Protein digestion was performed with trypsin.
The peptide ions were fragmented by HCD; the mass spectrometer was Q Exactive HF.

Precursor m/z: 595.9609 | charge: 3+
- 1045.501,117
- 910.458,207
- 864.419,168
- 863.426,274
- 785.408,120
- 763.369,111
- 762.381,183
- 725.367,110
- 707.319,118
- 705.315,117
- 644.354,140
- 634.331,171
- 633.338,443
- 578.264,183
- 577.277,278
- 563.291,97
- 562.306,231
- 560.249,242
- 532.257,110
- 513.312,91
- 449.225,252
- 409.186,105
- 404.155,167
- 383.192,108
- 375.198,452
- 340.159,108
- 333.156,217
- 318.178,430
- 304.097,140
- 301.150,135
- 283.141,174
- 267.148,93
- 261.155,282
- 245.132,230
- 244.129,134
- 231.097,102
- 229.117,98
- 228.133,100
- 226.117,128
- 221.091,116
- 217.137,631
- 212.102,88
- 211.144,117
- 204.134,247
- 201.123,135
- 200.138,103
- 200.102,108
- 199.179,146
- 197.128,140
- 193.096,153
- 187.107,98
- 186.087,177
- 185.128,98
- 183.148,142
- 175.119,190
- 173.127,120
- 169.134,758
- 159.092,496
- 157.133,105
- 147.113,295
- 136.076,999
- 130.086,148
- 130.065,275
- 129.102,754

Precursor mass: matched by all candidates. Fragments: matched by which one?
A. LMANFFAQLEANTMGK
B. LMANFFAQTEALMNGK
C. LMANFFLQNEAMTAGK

Select B (LMANFFAQTEALMNGK). Matched fragment ions of the b and y series: 5 for A, 10 for B and 4 for C.

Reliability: very strong, 99%
Peaks accounted for:
147.113  y1 +K
204.134  y2 +G
318.178  y3 +N
449.225  y4 +M
562.306  y5 +L
633.338  y6 +A
762.381  y7 +E
863.426  y8 +T
245.132  b2 +LM
577.277  b5 +ANF
129.102  y1-H2O
130.086  y1-NH3
187.107  y2-NH3
301.150  y3-NH3
1045.501  y10-NH3
560.249  b5-NH3
707.319  b6-NH3
217.137  a2
333.156  internal ANF
409.186  internal NFF